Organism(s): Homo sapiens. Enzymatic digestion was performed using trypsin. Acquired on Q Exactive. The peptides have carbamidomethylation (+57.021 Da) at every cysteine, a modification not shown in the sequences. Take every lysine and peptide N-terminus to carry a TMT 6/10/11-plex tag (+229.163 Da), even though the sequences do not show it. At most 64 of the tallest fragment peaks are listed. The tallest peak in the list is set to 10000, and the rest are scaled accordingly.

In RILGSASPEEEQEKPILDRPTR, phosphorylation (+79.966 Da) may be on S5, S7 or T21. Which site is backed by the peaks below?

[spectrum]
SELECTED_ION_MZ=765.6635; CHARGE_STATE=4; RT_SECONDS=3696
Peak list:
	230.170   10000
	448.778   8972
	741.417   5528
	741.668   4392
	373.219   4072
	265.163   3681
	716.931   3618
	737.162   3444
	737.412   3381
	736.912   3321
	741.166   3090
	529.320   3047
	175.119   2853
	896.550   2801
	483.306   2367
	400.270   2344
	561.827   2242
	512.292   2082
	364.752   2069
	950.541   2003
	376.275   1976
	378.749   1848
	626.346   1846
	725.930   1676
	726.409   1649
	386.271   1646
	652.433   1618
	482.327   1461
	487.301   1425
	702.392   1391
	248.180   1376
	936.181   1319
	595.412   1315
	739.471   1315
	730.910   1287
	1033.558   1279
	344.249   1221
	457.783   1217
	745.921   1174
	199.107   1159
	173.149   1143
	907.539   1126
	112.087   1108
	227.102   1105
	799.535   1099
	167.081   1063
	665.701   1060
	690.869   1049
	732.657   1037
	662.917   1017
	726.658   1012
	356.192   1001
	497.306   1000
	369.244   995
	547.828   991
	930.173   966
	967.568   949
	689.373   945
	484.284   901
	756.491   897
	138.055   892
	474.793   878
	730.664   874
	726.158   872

The evidence from b5++ at 378.749 and b5 at 756.491 fits S7 and not S5. Checked against y4++ at 265.163, y3 at 373.219 and y4 at 529.320: S7 fits, no fit for T21. Localized to S7: RILGSAS[Phospho]PEEEQEKPILDRPTR.

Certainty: confident, 99%
Fragment assignments:
immonium R-NH3: 112.087
y1: 175.119
internal PT: 199.107
internal PE: 227.102
cleaved tag: 230.170
y4++: 265.163
y3-NH3: 356.192
y3: 373.219
b5++: 378.749
b1: 386.271
b7-H3PO4++: 448.778
b2-NH3: 482.327
y8++: 484.284
b8-H3PO4++: 497.306
y4-NH3: 512.292
y4: 529.320
b9-H3PO4++: 561.827
b3-NH3: 595.412
b4-NH3: 652.433
y9++: 662.917
y15+++: 689.373
b11-H3PO4++: 690.869
b5-NH3: 739.471
precursor-H3PO4++++: 741.166
precursor-H3PO4++++ M+1: 741.417
precursor-H3PO4++++ M+2: 741.668
b5: 756.491
b7-H3PO4: 896.550
y8-NH3: 950.541
y8: 967.568
y15++: 1033.558